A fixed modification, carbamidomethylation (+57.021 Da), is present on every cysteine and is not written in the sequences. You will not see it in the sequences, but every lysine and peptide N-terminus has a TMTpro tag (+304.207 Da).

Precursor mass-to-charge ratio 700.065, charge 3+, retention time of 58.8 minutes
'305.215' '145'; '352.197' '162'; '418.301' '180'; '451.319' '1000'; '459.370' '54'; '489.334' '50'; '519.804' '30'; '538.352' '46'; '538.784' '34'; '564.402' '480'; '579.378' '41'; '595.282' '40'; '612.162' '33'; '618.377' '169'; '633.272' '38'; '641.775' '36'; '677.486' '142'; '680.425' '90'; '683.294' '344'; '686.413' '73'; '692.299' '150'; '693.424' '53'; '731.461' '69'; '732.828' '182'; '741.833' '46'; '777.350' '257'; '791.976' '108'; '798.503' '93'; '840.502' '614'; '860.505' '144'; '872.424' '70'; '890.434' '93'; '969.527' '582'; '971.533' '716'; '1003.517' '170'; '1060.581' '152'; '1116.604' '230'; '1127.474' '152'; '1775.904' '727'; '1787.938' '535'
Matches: {"IAEIEAEMARTQK": "99%"}
PTMs: only the fixed ones; Chemical formula: C78[13C]14H158N20[15N]4O28S; Calculated monoisotopic mass: 2097.1749 Da; Share of listed intensity explained: 25%; Bond coverage: 9 of 12; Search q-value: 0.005; Protein's organism: Homo sapiens
Assigned peaks: y(1) = 451.319, b(1) = 418.301, b(3) = 618.377, b(7) = 1060.581, cleaved tag = 305.215, b(5) = 860.505, y(3) = 680.425, b(4) = 731.461, b(2) = 489.334, y(2) = 579.378, y(6)²⁺ = 519.804

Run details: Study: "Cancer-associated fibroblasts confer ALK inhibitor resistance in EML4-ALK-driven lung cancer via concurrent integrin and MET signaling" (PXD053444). The sample was obtained from Homo sapiens. The study asks how cancer-associated fibroblasts make EML4-ALK-driven non-small cell lung cancer cells resistant to ALK kinase inhibitors. Cell-type-specific labelling with amino acid precursors (CTAP) was combined with TMTpro 16-plex expression proteomics to compare cancer cells in monoculture and in coculture with fibroblasts, treated with vehicle (DMSO) or an ALK inhibitor, with 4 replicates each. All runs here are high-pH fractions of one multiplexed pool. Recorded for this sample: run type: fraction series; extract: whole proteome (no phospho-enrichment); tmt channels: vehicle (DMSO) or ALK inhibitor (AL1), monoculture or coculture with fibroblasts, 4 replicates each; fraction: 14. The digesting enzyme was trypsin. Spectrometer: Q Exactive.